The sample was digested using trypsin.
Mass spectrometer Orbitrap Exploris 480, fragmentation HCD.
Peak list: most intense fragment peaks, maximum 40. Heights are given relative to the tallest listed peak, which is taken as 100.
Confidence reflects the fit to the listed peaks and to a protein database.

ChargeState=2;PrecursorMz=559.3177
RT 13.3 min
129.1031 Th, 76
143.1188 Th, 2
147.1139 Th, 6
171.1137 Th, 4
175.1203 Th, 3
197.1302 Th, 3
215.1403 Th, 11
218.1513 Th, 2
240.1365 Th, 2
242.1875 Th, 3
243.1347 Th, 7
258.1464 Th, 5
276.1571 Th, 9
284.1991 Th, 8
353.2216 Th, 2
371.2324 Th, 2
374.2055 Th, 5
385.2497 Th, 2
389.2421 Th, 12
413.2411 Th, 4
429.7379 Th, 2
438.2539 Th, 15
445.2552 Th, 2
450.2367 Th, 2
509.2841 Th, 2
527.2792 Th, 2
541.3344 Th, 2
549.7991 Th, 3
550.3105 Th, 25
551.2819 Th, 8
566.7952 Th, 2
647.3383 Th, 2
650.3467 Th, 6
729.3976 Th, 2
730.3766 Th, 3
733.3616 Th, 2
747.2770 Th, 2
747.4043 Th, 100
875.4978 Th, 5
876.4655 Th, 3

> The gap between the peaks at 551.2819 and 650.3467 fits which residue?
Delta = 99.0648; match: valine (V) (residue mass 99.0684).

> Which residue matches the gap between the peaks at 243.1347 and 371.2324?
The spacing comes out at 128.0977. That corresponds to lysine (K), residue mass 128.0950.

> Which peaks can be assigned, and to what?
y1+ = 175.1203, y4+ = 450.2367, y5+ = 551.2819, y6+ = 650.3467, y7+ = 747.4043, y7++ = 374.2055, y8+ = 875.4978, y8++ = 438.2539, b2+ = 243.1347, b3+ = 371.2324, y7-H2O+ = 729.3976, y7-NH3+ = 730.3766, y8-NH3++ = 429.7379, b3-H2O+ = 353.2216, a2+ = 215.1403, precursor-H2O++ = 550.3105, int. PV = 197.1302, int. LK = 242.1875

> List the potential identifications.
ELKPVTSSTR - 99%